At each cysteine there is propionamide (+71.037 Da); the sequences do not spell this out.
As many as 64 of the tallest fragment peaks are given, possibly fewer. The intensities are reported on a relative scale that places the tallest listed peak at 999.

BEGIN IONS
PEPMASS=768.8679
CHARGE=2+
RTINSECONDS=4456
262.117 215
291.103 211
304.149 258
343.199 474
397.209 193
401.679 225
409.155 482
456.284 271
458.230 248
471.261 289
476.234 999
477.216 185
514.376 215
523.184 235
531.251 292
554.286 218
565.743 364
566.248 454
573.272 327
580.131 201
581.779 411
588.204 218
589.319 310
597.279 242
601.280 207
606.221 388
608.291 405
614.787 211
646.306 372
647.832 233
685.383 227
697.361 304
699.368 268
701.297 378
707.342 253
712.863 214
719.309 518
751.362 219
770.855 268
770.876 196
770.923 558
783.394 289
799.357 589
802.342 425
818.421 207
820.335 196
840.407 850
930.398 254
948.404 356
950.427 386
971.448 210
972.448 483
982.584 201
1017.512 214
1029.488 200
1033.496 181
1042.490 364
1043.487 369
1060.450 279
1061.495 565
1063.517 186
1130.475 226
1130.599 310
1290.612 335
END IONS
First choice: ACGDSTLTQITAGLD 99%
Chemical formula: C62H105N17O26S | Bonds covered: 7 of 14 | Species: Homo sapiens | Cleavage: one end was not made by the enzyme
Fragment matches: 304.149 y3, 343.199 internal-LTQ, 456.284 internal-LTQI, 458.230 y5-H2O, 476.234 y5, 588.204 b6-H2O, 589.319 y6, 606.221 b6, 699.368 y7-H2O, 701.297 b7-H2O, 719.309 b7, 802.342 b8-H2O, 818.421 y8, 820.335 b8, 930.398 b9-H2O, 948.404 b9, 1033.496 a10, 1043.487 b10-H2O, 1061.495 b10, 1290.612 b13

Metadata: The sample originates from Homo sapiens. Recorded for this sample: material: cerebral cortex; clinical group: chronic traumatic encephalopathy; extract: sarkosyl-insoluble fraction. Peptides were produced with trypsin as the protease. MS/MS acquired on timsTOF Pro.